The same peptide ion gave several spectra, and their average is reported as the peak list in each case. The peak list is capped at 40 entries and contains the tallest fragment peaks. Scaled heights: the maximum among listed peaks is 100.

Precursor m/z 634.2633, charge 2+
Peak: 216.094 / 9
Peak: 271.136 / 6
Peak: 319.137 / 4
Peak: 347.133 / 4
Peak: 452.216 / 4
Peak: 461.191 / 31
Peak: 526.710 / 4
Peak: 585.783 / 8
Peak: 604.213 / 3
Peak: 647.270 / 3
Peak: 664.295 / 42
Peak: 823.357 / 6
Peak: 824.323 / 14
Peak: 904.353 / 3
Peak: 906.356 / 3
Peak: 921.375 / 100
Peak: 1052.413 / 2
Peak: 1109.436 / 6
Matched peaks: 452.216 y3, 664.295 y5, 824.323 y6, 921.375 y7, 461.191 y7++, 1052.413 y8, 526.710 y8++, 1109.436 y9, 216.094 b3, 347.133 b4, 604.213 b6, 647.270 y5-NH3, 904.353 y7-NH3, 319.137 a4
ID: SAGMPC[Carbamidomethyl]PDYNR
Certainty: near certain, 99%
Other contenders: n/a
PTMs: carbamidomethylation on C6; Elemental formula: C51H78N16O18S2; Backbone bonds with an ion: 6 of 10

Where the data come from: The sample derives from Zea mays. Fragmentation: CID.